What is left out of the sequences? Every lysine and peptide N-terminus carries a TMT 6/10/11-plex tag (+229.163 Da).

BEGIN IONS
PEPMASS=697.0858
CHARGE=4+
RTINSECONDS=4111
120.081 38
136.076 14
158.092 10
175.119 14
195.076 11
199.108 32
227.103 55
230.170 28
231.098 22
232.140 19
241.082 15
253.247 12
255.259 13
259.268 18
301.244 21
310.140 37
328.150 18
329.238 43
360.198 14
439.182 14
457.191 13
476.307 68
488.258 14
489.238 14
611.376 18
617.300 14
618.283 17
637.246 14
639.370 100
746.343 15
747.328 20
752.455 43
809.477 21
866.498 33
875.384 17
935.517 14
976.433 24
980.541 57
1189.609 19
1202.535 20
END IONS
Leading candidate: VFYLGGNPETEFPETQ(deam)EEQQGR
Probability correct: 65%
Not ruled out: VFYLGGNPETEFPETQEEQ(deam)QGR (25%)
Positional isomers that this scan does not fully resolve.
Measured neutral mass: 2784.314 Da
Interpreted peaks for the first candidate:
639.370 b3
476.307 b2
980.541 b7
227.103 int PE
752.455 b4
329.238 b1
120.081 imm F
310.140 int PET-H2O
866.498 b6
199.108 int PE-CO
230.170 intact tag
976.433 y8
231.098 int ET
301.244 a1
809.477 b5
1202.535 y10
232.140 y2
1189.609 b9-NH3
328.150 int PET
611.376 a3
875.384 y7
746.343 y6
617.300 y5
360.198 y3
175.119 y1
136.076 imm Y
488.258 y4
457.191 int PETE
158.092 y1-NH3

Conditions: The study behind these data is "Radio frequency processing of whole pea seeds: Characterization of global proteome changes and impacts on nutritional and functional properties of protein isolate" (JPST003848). The sample was obtained from Lathyrus oleraceus subsp. oleraceus. Recorded for this sample: material: seed protein isolate. Digestion of the proteins employed trypsin. The instrument used was Q Exactive.